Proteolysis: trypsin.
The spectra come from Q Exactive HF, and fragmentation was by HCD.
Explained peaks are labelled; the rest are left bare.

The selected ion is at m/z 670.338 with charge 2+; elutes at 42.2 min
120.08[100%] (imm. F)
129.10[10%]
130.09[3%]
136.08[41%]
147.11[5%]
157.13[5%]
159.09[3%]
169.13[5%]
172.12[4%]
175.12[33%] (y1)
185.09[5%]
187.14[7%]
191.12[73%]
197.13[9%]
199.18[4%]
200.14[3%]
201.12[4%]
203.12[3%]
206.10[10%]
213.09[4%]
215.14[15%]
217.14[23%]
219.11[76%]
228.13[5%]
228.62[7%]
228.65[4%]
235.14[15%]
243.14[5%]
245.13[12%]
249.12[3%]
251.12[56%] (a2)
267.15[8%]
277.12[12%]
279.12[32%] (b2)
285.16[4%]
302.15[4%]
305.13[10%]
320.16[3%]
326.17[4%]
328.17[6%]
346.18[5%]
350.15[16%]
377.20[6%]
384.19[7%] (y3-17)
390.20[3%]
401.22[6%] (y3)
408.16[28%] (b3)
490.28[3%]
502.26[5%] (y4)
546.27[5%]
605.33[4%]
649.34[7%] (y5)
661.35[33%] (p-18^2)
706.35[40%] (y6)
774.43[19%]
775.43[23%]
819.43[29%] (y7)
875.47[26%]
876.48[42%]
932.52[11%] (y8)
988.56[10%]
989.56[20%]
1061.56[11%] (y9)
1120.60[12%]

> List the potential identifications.
MFEILGFTPER [0.99]
Likely co-fragmented peptide: AFMLTIGNLAMR, 2+, precursor 669.36. Ions: b2 = 219.11, b3 = 350.15, y3 = 377.20, y4 = 490.28, y7 = 774.43, y8 = 875.47, y9 = 988.56